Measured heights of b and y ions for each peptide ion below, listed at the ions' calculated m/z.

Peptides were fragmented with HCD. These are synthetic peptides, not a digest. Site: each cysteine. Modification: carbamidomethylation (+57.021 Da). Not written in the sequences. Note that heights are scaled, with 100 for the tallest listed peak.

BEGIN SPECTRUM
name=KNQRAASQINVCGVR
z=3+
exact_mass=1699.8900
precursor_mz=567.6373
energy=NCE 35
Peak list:
175.12 (60) "y1"
274.19 (5) "y2"
331.21 (18) "y3"
335.19 (7) "b6(2+)"
378.71 (12) "b7(2+)"
442.74 (38) "b8(2+)"
491.24 (48) "y4"
499.28 (13) "b9(2+)"
527.30 (3) "b4"
552.28 (5) "y10(2+)"
556.30 (18) "b10(2+)"
590.31 (38) "y5"
605.84 (3) "b11(2+)"
665.85 (3) "y12(2+)"
669.38 (8) "b6"
704.35 (93) "y6"
714.36 (3) "b13(2+)"
729.88 (15) "y13(2+)"
786.90 (100) "y14(2+)"
817.43 (23) "y7"
884.47 (23) "b8"
997.55 (3) "b9"
END SPECTRUM

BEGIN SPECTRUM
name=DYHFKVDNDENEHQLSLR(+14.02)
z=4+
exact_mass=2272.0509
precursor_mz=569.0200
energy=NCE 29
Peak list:
189.13 (12) "y1"
279.10 (6) "b2"
315.70 (4) "y5(2+)"
384.23 (28) "y6(2+)"
389.25 (40) "y3"
395.70 (14) "b6(2+)"
416.16 (41) "b3"
453.21 (22) "b7(2+)"
502.33 (88) "y4"
505.77 (15) "y8(2+)"
510.23 (5) "b8(2+)"
548.56 (22) "b13(3+)"
563.22 (7) "b4"
567.75 (11) "b9(2+)"
570.29 (30) "y9(2+)"
570.95 (23) "y14(3+)"
591.25 (35) "b14(3+)"
619.97 (67) "y15(3+)"
627.81 (27) "y10(2+)"
628.94 (5) "b15(3+)"
630.39 (80) "y5"
665.66 (100) "y16(3+)"
684.83 (52) "y11(2+)"
691.32 (11) "b5"
742.34 (46) "y12(2+)"
753.81 (13) "b12(2+)"
767.45 (14) "y6"
790.39 (6) "b6"
791.88 (37) "y13(2+)"
822.34 (15) "b13(2+)"
855.92 (13) "y14(2+)"
905.42 (7) "b7"
1506.61 (4) "b12"
END SPECTRUM

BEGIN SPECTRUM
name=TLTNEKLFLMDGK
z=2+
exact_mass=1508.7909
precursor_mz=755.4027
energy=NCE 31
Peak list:
147.11 (17) "y1"
204.13 (94) "y2"
215.14 (71) "b2"
316.19 (9) "b3"
319.16 (58) "y3"
430.23 (6) "b4"
450.20 (39) "y4"
559.27 (12) "b5"
563.29 (38) "y5"
597.81 (16) "y10(2+)"
648.34 (100) "y11(2+)"
682.35 (10) "b12(2+)"
687.37 (6) "b6"
704.88 (16) "y12(2+)"
710.35 (48) "y6"
800.45 (18) "b7"
823.44 (57) "y7"
947.52 (12) "b8"
951.53 (34) "y8"
1060.60 (16) "b9"
1080.58 (23) "y9"
1191.64 (9) "b10"
1194.62 (31) "y10"
1295.67 (53) "y11"
1306.67 (17) "b11"
END SPECTRUM

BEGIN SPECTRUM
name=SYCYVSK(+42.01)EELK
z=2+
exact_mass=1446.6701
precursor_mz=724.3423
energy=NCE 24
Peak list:
147.11 (8) "y1"
251.10 (19) "b2"
260.20 (8) "y2"
389.24 (6) "y3"
411.13 (42) "b3"
518.28 (12) "y4"
519.28 (2) "y8(2+)"
574.20 (13) "b4"
599.29 (86) "y9(2+)"
673.27 (9) "b5"
680.83 (5) "y10(2+)"
688.39 (17) "y5"
760.30 (2) "b6"
775.42 (100) "y6"
874.49 (73) "y7"
930.40 (1) "b7"
1037.55 (75) "y8"
1059.45 (2) "b8"
1188.49 (2) "b9"
1197.58 (52) "y9"
1301.57 (2) "b10"
END SPECTRUM

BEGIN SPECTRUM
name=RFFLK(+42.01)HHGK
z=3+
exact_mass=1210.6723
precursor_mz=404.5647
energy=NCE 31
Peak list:
147.11 (19) "y1"
171.10 (3) "y3(2+)"
204.13 (47) "y2"
239.63 (28) "y4(2+)"
304.18 (54) "b2"
324.68 (9) "y5(2+)"
341.19 (92) "y3"
381.22 (7) "y6(2+)"
436.25 (3) "b6(2+)"
451.25 (100) "b3"
478.25 (46) "y4"
504.78 (7) "b7(2+)"
533.29 (18) "b8(2+)"
564.33 (67) "b4"
648.36 (33) "y5"
734.43 (63) "b5"
761.44 (7) "y6"
871.49 (62) "b6"
END SPECTRUM

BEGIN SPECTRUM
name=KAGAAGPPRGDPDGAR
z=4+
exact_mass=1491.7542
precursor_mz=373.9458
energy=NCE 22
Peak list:
152.09 (2) "y3(2+)"
175.12 (7) "y1"
200.12 (3) "b5(2+)"
200.14 (1) "b2"
228.63 (3) "b6(2+)"
246.16 (5) "y2"
257.16 (2) "b3"
258.13 (12) "y5(2+)"
303.18 (61) "y3"
326.84 (1) "b11(3+)"
328.20 (24) "b4"
346.51 (13) "y10(3+)"
365.52 (2) "y11(3+)"
399.24 (21) "b5"
418.20 (13) "y4"
432.25 (1) "b10(2+)"
456.26 (50) "b6"
470.73 (64) "y9(2+)"
489.76 (100) "b11(2+)"
515.26 (11) "y5"
519.26 (24) "y10(2+)"
538.29 (19) "b12(2+)"
547.77 (14) "y11(2+)"
595.80 (3) "b13(2+)"
END SPECTRUM